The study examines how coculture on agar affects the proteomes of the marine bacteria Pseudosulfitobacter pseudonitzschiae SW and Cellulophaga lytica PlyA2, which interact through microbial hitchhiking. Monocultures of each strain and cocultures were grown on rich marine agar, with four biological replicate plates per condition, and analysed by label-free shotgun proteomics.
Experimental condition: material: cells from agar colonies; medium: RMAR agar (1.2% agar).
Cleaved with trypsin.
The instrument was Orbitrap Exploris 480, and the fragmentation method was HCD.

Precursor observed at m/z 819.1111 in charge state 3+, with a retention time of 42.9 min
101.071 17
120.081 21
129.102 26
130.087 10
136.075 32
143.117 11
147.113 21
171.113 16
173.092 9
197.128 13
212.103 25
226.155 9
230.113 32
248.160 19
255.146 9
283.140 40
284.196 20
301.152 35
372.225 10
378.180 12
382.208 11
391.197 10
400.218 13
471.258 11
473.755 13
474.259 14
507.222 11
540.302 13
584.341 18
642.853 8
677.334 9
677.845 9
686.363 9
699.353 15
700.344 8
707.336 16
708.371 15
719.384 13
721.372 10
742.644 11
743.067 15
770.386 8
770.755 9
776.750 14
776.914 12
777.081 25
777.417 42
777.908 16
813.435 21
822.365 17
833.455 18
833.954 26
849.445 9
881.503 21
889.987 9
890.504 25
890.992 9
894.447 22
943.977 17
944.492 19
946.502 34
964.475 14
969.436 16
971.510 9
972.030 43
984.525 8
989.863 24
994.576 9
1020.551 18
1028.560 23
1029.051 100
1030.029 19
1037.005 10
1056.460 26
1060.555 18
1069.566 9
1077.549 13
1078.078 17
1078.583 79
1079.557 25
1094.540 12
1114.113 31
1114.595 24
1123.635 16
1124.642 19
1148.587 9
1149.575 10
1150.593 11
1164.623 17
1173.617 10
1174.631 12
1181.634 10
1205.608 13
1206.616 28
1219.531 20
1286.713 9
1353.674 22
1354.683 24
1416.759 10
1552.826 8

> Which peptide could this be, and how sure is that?
GATAVNYLLHEILNPKENMVTK
Confidence in the match: secure, 99%

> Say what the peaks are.
b4-18 283.140, b4 301.152, y8 946.502, b3 230.113, immonium Y 136.075, y14^2 13C 833.954, y1-18 129.102, b3-18 212.103, y17^2 1028.560, y1 147.113, p-17^3 813.435, y2 248.160, y9 1060.555, y14^2 833.455, a2 101.071, y18^2 1078.078, y12^2 708.371, int. PKENMV 699.353, y8^2 13C 474.259, y8^2 473.755, b5 400.218, y13^2 776.914, b5-18 382.208, int. NYL 391.197, y10 1173.617, a5 372.225, y1-17 130.087, y7 849.445, y18-17^2 1069.566, b7 677.334, y11 1286.713, y15^2 889.987, y16^2 971.510, y13 1552.826

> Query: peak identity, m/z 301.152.
Assignment for m/z 301.152: b4, i.e. the first 4 residues (GATA), charge 1+.